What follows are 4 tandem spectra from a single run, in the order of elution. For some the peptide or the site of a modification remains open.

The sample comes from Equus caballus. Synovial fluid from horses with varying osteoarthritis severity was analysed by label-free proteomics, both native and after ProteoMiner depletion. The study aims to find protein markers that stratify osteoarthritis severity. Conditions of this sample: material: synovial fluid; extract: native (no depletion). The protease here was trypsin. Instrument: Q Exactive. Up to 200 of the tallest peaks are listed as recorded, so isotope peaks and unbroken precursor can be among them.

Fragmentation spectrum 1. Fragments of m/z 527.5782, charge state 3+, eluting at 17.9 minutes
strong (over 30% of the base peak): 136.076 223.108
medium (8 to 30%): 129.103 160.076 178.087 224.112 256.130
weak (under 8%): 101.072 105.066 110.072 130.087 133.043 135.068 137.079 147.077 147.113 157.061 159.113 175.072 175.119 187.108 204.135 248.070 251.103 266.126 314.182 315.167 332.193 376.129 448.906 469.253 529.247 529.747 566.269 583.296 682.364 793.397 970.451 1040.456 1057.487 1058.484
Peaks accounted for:
101.072	imm(Q)
110.072	imm(H)
129.103	y_1-H2O
130.087	y_1-NH3
133.043	imm(C(cam))
136.076	imm(Y)
137.079	imm(Y) 13C
147.077	internal-SS-CO
147.113	y_1
157.061	internal-SS-H2O
175.072	internal-SS
187.108	y_2-NH3
204.135	y_2
223.108	a_2
224.112	a_2 13C
248.070	internal-SC[Carbamidomethyl]
251.103	b_2
266.126	internal-HQ
314.182	y_3-H2O
315.167	y_3-NH3
332.193	y_3
376.129	internal-SC[Carbamidomethyl]Q
469.253	y_4
529.247	y_9^2
529.747	y_9^2 13C
566.269	y_5-NH3
583.296	y_5
682.364	y_6
793.397	y_7-NH3
970.451	y_8
1040.456	y_9-NH3
1057.487	y_9
1058.484	y_9 13C
Proposed peptide: SYSSVSC[Carbamidomethyl]QVNHQGK
Confidence: 75%
Lower-ranked matches: none of these (prob. 25%)

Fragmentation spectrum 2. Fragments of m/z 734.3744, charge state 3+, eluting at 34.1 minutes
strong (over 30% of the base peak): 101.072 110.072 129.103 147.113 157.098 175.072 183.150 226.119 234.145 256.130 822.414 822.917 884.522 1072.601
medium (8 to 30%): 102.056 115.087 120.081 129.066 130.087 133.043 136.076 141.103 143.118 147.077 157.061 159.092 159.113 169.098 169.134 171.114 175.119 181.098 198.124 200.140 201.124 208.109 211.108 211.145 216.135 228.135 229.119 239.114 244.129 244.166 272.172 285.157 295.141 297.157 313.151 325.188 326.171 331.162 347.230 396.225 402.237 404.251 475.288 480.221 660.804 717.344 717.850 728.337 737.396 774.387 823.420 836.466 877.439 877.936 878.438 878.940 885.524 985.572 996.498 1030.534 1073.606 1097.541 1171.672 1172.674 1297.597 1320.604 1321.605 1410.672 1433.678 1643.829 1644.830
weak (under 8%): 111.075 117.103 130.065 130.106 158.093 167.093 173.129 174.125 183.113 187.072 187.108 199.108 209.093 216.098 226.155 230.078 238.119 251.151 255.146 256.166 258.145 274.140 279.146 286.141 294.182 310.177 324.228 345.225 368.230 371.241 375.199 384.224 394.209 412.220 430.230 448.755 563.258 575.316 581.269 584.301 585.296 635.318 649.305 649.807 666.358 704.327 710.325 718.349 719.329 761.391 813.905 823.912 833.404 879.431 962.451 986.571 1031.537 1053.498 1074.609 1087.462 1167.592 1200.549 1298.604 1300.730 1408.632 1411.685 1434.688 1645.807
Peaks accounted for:
101.072	imm(Q)
102.056	imm(E)
110.072	imm(H)
111.075	imm(H) 13C
120.081	imm(F)
129.103	y_1-H2O
130.087	y_1-NH3
130.106	y_1-H2O 13C
133.043	imm(C(cam))
147.077	a_2
147.113	y_1
157.061	b_2-H2O
175.072	b_2
216.135	y_2-H2O
226.119	internal-SVG-H2O
234.145	y_2
244.129	internal-SVG
256.130	b_3-H2O
256.166	internal-VGV
258.145	internal-GLS
274.140	b_3
285.157	internal-GVQ
313.151	b_4-H2O
324.228	internal-PIL
325.188	internal-VQP
331.162	b_4
347.230	y_3
384.224	internal-VGVQ
402.237	a_5
404.251	y_4
412.220	b_5-H2O
430.230	b_5
475.288	y_5
635.318	y_6
660.804	y_11^2
717.344	y_12^2
717.850	y_12^2 13C
718.349	y_12^2 13C2
761.391	internal-PILNEH[Carbamidomethyl]
813.905	y_14-NH3^2
822.414	y_14^2
822.917	y_14^2 13C
823.420	y_14^2 13C2
877.439	y_15-H2O^2
877.936	y_15-NH3^2
878.438	y_15-NH3^2 13C
878.940	y_15-NH3^2 13C2
1320.604	y_11
1321.605	y_11 13C
1433.678	y_12
1434.688	y_12 13C
1643.829	y_14
1644.830	y_14 13C
Proposed peptide: SSVGVQPILNEH[Carbamidomethyl]TFC[Carbamidomethyl]AGLSK
Confidence: 60%
Lower-ranked matches: SSVGVQPILNE[Carbamidomethyl]HTFC[Carbamidomethyl]AGLSK (prob. 15%); none of these (prob. 25%)

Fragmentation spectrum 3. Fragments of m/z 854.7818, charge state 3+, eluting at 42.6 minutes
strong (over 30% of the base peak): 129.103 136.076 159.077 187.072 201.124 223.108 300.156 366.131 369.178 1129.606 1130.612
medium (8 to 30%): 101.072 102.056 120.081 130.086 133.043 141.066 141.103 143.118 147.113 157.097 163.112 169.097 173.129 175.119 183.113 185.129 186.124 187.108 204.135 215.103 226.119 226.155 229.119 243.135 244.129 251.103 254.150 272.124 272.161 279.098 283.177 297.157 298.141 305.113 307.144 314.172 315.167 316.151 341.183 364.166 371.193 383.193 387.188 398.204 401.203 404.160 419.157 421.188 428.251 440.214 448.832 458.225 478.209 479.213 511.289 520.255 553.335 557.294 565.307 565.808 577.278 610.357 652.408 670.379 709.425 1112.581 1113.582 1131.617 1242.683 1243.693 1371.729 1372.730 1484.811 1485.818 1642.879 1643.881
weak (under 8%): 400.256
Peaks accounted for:
102.056	imm(E)
129.103	y_1-H2O
130.086	y_1-NH3
133.043	imm(C(cam))
136.076	imm(Y)
147.113	y_1
159.077	a_2
187.072	b_2
226.119	internal-GVS-H2O
244.129	internal-GVS
272.124	internal-DVG
272.161	a_3
298.141	internal-DLS-H2O
300.156	b_3
307.144	y_2
314.172	internal-ALE
315.167	internal-GVSA
316.151	internal-DLS
366.131	internal-SYD
369.178	b_4-H2O
371.193	internal-DVGV
387.188	b_4
398.204	internal-PK[Carbamidomethyl]D
401.203	internal-SALE
404.160	y_3-NH3
421.188	y_3
479.213	internal-DLSY
511.289	internal-IPK[Carbamidomethyl]D
520.255	y_4
565.307	y_9^2
565.808	y_9^2 13C
610.357	internal-PK[Carbamidomethyl]DIV
709.425	internal-PK[Carbamidomethyl]DIVV
1112.581	y_9-NH3
1113.582	y_9-NH3 13C
1129.606	y_9
1130.612	y_9 13C
1131.617	y_9 13C2
1242.683	y_10
1243.693	y_10 13C
1371.729	y_11
1372.730	y_11 13C
1484.811	y_12
1485.818	y_12 13C
1642.879	y_14
1643.881	y_14 13C
Proposed peptide: ADLSYDVGVSALEIPK[Carbamidomethyl]DIVVNC[Carbamidomethyl]K
Confidence: 50%
Lower-ranked matches: ADLSYDVGVSALEIPKD[Carbamidomethyl]IVVNC[Carbamidomethyl]K (prob. 20%); none of these (prob. 30%)

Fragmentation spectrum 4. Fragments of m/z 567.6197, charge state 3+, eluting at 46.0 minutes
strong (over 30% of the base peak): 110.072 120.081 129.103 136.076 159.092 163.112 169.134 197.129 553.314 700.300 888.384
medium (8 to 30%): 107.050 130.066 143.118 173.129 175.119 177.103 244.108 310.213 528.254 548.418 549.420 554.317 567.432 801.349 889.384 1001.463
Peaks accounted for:
110.072	imm(H)
120.081	imm(F)
159.092	imm(W)
169.134	a_2
175.119	y_1
197.129	b_2
244.108	internal-WG
310.213	b_3
528.254	y_4
553.314	b_5
554.317	b_5 13C
700.300	y_6
801.349	y_7
888.384	y_8
889.384	y_8 13C
1001.463	y_9
Proposed peptide: [Delta:H(2)C(2)]-LGIWGFLSTGDEHSR
Confidence: 90%
PTMs: an acetaldehyde adduct on the N-terminus
Backbone bonds with an ion: 9 of 14
Protein's organism: Equus caballus
Order not fixed by the main ion series: L1-G2, W4-G5, G10-D11, E12-S14